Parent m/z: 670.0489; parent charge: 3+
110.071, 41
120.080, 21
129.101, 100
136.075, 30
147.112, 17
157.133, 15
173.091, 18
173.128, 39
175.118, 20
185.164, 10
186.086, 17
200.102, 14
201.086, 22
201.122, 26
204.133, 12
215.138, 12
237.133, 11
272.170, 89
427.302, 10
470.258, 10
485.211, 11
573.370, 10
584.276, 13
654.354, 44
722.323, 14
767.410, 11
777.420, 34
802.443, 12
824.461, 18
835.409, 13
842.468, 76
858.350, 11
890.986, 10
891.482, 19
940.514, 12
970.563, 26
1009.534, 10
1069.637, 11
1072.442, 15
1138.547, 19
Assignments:
175.118 → y1
573.370 → y5
842.468 → y8
970.563 → y9
1069.637 → y10
777.420 → y14++
890.986 → y16++
940.514 → y17++
802.443 → b7
470.258 → b8++
824.461 → b15++
485.211 → internal PSYH
110.071 → immonium H
136.075 → immonium Y
891.482 → y16++ isotope
First choice: KVNIPSYHVKPGDVISVR [almost certain, 99%]
Modified residues: none
Formula: C91H150N26O25
Cleavages seen: 10 of 17
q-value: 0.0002
Order taken from the database: N3-I4, P5-Y7, P11-D13, V14-I15, S16-V17

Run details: Experimental condition: organism: human gut metagenome; material: feces (ex vivo cultured gut microbiota). Protein cleavage by trypsin. Instrument: Orbitrap Exploris 480, HCD.